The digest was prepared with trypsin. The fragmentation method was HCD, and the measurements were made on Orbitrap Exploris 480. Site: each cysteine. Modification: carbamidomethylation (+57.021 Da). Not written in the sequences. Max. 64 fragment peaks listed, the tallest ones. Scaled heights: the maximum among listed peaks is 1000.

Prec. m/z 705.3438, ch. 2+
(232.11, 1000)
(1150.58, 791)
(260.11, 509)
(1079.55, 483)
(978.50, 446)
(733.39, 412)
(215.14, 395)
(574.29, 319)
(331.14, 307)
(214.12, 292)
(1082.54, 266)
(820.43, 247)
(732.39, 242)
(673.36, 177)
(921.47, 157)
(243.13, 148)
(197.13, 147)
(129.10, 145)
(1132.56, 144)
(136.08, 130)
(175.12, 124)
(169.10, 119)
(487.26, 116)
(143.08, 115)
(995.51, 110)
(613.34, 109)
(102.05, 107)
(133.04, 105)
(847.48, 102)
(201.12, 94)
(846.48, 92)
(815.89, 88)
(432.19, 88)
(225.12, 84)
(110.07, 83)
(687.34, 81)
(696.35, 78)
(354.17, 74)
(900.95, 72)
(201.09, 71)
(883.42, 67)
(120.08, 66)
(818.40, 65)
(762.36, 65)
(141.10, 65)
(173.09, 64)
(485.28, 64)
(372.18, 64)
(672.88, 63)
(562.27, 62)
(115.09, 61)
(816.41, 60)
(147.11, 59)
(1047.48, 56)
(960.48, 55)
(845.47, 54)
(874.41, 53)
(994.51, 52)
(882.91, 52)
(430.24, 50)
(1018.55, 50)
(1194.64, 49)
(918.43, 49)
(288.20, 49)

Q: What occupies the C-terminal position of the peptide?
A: Arginine, written R.

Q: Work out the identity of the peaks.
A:
imm F	120.08
a1	133.04
int. AT	173.09
y1	175.12
a2	232.11
b2	260.11
b3	331.14
y4	430.24
b4	432.19
y5	487.26
y6	574.29
y7	673.36
y8	820.43
y9	921.47
y10	978.50
y11	1079.55
y12-H2O	1132.56
y12	1150.58

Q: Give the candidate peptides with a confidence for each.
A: CVATGTFVSGPTGR
Probability: 99%
Runners-up: n/a

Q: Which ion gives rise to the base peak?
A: Peak at m/z 232.11, assigned a2: the first 2 residues (CV), charge 1+, minus CO.